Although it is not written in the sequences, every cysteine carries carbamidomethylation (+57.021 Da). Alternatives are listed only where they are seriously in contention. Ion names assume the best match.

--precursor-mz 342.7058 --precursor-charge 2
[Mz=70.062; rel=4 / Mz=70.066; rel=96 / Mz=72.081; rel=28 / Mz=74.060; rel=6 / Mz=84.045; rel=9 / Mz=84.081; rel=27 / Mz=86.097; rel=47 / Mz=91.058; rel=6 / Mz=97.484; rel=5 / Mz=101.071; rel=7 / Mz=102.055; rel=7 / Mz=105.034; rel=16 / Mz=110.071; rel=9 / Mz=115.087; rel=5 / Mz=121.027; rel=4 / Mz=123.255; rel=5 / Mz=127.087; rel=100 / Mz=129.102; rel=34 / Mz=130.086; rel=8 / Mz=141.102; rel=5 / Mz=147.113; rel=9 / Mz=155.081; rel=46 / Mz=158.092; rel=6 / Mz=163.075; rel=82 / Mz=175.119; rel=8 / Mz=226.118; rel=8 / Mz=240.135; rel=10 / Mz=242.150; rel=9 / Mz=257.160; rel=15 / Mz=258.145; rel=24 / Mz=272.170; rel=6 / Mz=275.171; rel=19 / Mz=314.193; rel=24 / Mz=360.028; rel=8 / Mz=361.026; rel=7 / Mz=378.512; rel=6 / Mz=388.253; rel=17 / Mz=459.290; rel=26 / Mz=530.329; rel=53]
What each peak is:
- 147.113: y1
- 275.171: y2
- 388.253: y3
- 459.290: y4
- 530.329: y5
- 314.193: y6²⁺
- 155.081: b2
- 226.118: b3
- 129.102: y1-H2O
- 130.086: y1-NH3
- 257.160: y2-H2O
- 258.145: y2-NH3
- 127.087: a2
- 240.135: int PAA
- 242.150: int IQ
- 70.066: Imm-P
- 84.045: Imm-Q-NH3
- 84.081: Imm-K-NH3
- 86.097: Imm-L/I
- 101.071: Imm-Q
Peptide: GPAAIQK
How sure: 0.99
PTMs: none
Calculated monoisotopic mass: 683.3966 Da
Error: +0.6 ppm
Explained intensity: 73%
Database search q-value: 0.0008
From protein: Keratin, type I cytoskeletal 9 (KRT9, P35527)
Residues: 193-199
Measured neutral mass: 683.397 Da

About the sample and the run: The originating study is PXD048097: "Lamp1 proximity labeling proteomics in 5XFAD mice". The sample was obtained from Mus musculus. Protease used: trypsin. The instrument in this experiment was Q Exactive; ions were fragmented by HCD.